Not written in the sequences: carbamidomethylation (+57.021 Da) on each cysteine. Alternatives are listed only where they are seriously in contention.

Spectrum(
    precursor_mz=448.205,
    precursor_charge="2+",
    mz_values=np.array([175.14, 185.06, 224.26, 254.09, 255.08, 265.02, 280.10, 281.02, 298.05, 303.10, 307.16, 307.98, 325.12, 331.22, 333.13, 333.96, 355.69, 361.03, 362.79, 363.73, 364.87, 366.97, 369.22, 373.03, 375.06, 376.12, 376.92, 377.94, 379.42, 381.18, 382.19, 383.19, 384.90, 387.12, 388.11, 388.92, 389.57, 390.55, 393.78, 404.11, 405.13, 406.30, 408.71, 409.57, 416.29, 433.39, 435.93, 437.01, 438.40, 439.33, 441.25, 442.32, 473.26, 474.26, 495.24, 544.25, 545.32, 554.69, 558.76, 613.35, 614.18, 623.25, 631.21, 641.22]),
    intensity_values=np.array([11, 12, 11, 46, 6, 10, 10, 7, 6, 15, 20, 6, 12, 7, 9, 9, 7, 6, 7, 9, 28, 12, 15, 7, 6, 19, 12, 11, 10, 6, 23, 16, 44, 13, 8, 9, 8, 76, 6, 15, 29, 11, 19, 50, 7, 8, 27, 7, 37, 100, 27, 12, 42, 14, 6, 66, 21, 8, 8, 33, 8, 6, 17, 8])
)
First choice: S[Phospho]PSAGIQR (95%)
Mods: phosphorylation on S1
Molecular formula: C33H59N12O15P
Calculated monoisotopic mass: 894.3960 Da
Share of listed intensity explained: 41%
Bonds covered: 7 of 7
Precursor neutral mass: 894.395 Da
Residues whose order the peaks leave open: none
Peak annotations: 175.14 y1, 303.10 y2, 416.29 y3, 473.26 y4, 544.25 y5, 631.21 y6, 364.87 y7^2, 265.02 b2, 254.09 b3-H3PO4, 325.12 b4-H3PO4, 405.13 b4-H2O, 382.19 b5-H3PO4, 495.24 b6-H3PO4, 623.25 b7-H3PO4, 439.33 precursor-H2O^2, 406.30 b4-H2O iso1, 474.26 y4 iso1, 545.32 y5 iso1

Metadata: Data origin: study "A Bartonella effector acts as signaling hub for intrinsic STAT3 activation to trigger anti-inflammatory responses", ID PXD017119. Source organism: Mus musculus. Sample details: strain: JAWS II; extract: TiO2 phosphopeptide enrichment. Note that the instrument was LTQ Orbitrap Elite. Fragment m/z values are accurate only to about 0.5.